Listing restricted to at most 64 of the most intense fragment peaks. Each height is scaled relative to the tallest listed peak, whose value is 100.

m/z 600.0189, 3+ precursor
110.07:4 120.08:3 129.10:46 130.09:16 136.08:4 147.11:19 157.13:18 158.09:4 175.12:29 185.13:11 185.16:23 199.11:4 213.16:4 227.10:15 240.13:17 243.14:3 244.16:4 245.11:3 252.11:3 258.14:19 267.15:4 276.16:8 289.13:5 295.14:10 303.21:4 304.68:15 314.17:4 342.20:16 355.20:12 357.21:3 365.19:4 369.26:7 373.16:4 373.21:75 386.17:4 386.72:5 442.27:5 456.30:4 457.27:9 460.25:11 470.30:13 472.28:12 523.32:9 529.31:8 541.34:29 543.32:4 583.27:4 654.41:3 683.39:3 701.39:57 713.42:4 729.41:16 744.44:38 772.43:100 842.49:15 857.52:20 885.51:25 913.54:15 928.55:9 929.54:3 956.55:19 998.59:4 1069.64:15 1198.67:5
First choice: RVISSTGAIALEKVPEK
Probability correct: 99%
Modifications: none
Calculated mass: 1797.0360 Da
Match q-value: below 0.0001
Protein match: Dihydrolipoyl dehydrogenase (NCU02407, Q7S477)
Species: Neurospora crassa
Fragment ions: 120.08 b2-NH3++; 129.10 y1-H2O+; 130.09 y1-NH3+; 147.11 y1+; 157.13 int AI-CO; 185.13 int AI; 185.16 int VI-CO; 199.11 int PE-CO; 213.16 int VI; 227.10 int PE; 243.14 int LE; 258.14 y2-H2O+; 276.16 y2+; 314.17 int ALE; 342.20 b7-H2O++; 355.20 y3-H2O+; 357.21 int EKV; 369.26 b3+; 373.21 y3+; 386.72 b8++; 442.27 int ALEK; 456.30 b4+; 457.27 y8++; 470.30 int LEKV; 472.28 y4+; 543.32 b5+; 683.39 b7-H2O+; 701.39 b7+; 713.42 b14++; 729.41 y6+; 744.44 a8+; 772.43 b8+; 842.49 y7+; 857.52 a9+; 885.51 b9+; 913.54 y8+; 928.55 a10+; 956.55 b10+; 1069.64 b11+; 1198.67 b12+

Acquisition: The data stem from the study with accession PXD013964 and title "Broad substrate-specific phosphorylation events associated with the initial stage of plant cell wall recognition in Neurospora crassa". Source species: Neurospora crassa. Sample conditions: strain: FGSC 2489; genotype: wild type; medium: Vogel's salts, pre-grown on 2% sucrose; treatment: D-galacturonic acid + L-rhamnose; dose: 1 mM each; time: 2 minute. The digest was prepared with trypsin. Tandem mass spectra were obtained on Q Exactive.